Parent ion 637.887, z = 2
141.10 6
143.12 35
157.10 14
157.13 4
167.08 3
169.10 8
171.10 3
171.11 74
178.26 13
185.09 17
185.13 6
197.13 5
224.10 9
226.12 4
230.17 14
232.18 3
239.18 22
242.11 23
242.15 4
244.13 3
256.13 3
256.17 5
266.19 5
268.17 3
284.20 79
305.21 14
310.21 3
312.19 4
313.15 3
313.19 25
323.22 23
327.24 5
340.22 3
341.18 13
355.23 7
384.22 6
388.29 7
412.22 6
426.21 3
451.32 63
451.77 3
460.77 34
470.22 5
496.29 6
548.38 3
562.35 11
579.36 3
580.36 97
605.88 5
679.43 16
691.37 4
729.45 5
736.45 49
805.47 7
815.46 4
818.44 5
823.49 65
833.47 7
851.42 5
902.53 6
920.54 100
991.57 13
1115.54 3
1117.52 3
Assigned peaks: 141.10 = internal AP-CO; 143.12 = a2; 157.10 = internal GV; 157.13 = internal IA-CO; 167.08 = internal PS-H2O; 169.10 = internal AP; 171.11 = b2; 185.09 = internal PS; 185.13 = internal IA; 224.10 = internal PSG-H2O; 226.12 = internal SGV-H2O; 242.11 = internal PSG; 244.13 = internal SGV; 256.13 = internal APS; 266.19 = b3-H2O; 284.20 = b3; 305.21 = whole tag; 313.15 = internal APSG; 327.24 = a4; 341.18 = internal PSGV; 355.23 = b4; 451.32 = y1; 451.77 = y6-H2O++; 460.77 = y6++; 470.22 = internal PSGVE; 496.29 = y7++; 562.35 = y2-H2O; 580.36 = y2; 679.43 = y3; 736.45 = y4; 805.47 = y5-H2O; 823.49 = y5; 902.53 = y6-H2O; 920.54 = y6; 991.57 = y7
Candidate: AVIAPSGVEK(+304.21) (confidence 0.99)
Explained intensity: 80%
Backbone bonds with an ion: 8 of 9
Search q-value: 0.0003
Protein match: NADH dehydrogenase [ubiquinone] 1 beta subcomplex subunit 11, mitochondrial (Ndufb11, O09111)
Protein's organism: Mus musculus
Precursor neutral mass: 1273.759 Da

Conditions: Species: Mus musculus. Conditions of this sample: material: heart. The digestion used trypsin. Setup: Orbitrap Fusion Lumos, HCD.